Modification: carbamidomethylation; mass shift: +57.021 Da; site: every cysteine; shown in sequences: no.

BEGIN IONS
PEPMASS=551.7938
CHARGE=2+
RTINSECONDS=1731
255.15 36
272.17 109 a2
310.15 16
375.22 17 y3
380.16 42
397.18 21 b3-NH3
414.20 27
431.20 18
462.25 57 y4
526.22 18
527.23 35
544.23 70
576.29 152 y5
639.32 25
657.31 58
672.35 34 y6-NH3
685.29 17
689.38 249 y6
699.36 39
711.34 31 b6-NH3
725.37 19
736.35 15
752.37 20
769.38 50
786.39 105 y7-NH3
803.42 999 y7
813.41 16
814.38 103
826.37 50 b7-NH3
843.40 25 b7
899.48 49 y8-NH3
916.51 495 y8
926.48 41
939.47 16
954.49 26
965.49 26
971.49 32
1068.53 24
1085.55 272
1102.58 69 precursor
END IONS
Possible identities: {"WLNLNSDIK": "very high, 99%"}
Molecular formula: C50H79N13O15
Mass error: -8.0 ppm
Matched intensity: 70%
Bond coverage: 7 of 8
Protein match: Importin-95 (PDIGIT_LOCUS9614, A0A9W4UHX7)
Species: Periconia digitata
Precursor neutral mass: 1101.573 Da
Residues whose order the peaks leave open: I8-K9

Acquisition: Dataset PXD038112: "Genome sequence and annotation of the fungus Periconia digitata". The specimen is from Periconia digitata. Sample details: strain: Y3 (CNCM I-4278); material: mycelium. Digestion of the proteins employed trypsin. Mass spectrometer used: timsTOF Pro.